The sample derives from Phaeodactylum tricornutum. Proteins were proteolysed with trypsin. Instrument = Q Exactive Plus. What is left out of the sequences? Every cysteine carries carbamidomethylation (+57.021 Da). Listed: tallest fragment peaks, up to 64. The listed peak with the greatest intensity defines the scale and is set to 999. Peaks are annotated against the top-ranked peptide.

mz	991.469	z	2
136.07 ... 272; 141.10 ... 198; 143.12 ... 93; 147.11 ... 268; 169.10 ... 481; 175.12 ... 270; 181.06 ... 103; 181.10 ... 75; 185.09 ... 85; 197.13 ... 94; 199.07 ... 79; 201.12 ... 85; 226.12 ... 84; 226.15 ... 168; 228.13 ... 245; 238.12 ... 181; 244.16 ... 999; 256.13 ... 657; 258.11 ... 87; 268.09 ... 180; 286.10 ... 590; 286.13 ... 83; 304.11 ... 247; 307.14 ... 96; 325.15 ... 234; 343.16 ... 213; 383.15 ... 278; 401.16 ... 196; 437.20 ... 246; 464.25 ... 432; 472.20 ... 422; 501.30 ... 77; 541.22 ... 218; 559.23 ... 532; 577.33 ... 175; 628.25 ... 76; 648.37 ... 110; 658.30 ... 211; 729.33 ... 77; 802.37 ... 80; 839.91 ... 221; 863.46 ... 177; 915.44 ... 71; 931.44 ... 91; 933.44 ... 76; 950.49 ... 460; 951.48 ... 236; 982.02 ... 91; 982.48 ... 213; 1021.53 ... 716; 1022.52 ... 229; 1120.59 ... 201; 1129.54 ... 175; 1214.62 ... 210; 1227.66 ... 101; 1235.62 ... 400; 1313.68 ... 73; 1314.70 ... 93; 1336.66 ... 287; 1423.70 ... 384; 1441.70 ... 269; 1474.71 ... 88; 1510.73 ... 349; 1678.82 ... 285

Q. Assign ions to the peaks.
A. immonium Y = 136.07, int(PA-CO) = 141.10, y1 = 147.11, int(PA) = 169.10, int(SP) = 185.09, b2-H2O = 199.07, y2-H2O = 226.15, int(SPA-H2O) = 238.12, y2 = 244.16, int(SPA) = 256.13, b3-H2O = 286.10, b3 = 304.11, int(SSPA) = 343.16, b4-H2O = 383.15, b4 = 401.16, y4 = 464.25, b5 = 472.20, b6-H2O = 541.22, b6 = 559.23, y5 = 577.33, b7-H2O = 628.25, y6 = 648.37, y17^2 = 839.91, y8 = 863.46, y9 = 950.49, y10 = 1021.53, y11 = 1120.59, y12 = 1235.62, y13 = 1336.66, y14 = 1423.70, y15 = 1510.73, y17 = 1678.82

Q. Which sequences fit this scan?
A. (ac)-SSSPASSTDVASTNALGYPK (very high)